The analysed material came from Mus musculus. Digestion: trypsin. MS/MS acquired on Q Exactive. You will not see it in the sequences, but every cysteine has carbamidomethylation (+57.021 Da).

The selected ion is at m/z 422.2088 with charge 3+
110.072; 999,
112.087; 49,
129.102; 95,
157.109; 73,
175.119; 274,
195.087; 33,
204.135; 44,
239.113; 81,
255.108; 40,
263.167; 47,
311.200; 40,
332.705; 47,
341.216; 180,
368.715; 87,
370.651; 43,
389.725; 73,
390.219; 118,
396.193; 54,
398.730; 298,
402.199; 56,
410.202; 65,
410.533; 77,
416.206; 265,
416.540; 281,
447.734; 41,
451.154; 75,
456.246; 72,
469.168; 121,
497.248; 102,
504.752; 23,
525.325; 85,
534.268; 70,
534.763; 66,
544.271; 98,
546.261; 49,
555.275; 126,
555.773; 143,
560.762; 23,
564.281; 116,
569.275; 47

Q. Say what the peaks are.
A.
mz,ion
175.119,y1
525.325,y4
263.167,y4(2+)
341.216,y5(2+)
398.730,y6(2+)
456.246,y7(2+)
564.281,y9(2+)
239.113,b2
469.168,b4
370.651,b6(2+)
157.109,y1-H2O
332.705,y5-NH3(2+)
389.725,y6-H2O(2+)
390.219,y6-NH3(2+)
447.734,y7-NH3(2+)
504.752,y8-H2O(2+)
555.275,y9-H2O(2+)
555.773,y9-NH3(2+)
451.154,b4-H2O
416.206,precursor-H2O(3+)
110.072,H immonium
112.087,R-NH3 immonium
416.540,precursor-H2O(3+)+i

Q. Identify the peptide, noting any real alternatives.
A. {"HTDDDRPPRR": "99%"}

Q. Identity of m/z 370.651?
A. m/z 370.651 is assigned as b6(2+), that is, the first 6 residues (HTDDDR), charge 2+.

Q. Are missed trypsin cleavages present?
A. 1, C-terminal to R9.

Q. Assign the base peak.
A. m/z 110.072 is labelled H immonium, which refers to the immonium ion of histidine.